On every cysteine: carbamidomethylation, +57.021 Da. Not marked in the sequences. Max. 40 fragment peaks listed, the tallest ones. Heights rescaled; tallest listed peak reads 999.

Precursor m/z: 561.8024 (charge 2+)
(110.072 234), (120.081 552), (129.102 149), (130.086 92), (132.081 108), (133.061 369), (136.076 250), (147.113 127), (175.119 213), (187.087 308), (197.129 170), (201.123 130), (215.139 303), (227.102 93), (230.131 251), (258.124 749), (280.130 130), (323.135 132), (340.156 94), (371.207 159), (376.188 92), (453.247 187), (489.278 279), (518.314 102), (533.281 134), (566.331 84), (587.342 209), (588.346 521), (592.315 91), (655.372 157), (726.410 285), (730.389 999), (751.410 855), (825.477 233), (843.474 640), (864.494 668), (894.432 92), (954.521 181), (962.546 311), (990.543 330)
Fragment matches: 120.081 -> immonium F | 133.061 -> y1 | 136.076 -> immonium Y | 280.130 -> y2 | 376.188 -> y3-NH3 | 730.389 -> b6 | 843.474 -> b7 | 962.546 -> a8 | 990.543 -> b8
Top hit: RPVYVDLFN
Match confidence: 0.50
Neutral mass: 1121.590 Da

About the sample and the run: The sample comes from Moorella thermoacetica ATCC 39073. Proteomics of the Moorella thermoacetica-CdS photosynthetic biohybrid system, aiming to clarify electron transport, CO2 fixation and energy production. Recorded for this sample: strain: ATCC 39073. Protein digestion was performed with trypsin. Fragmentation: HCD; instrument: Orbitrap Fusion Lumos.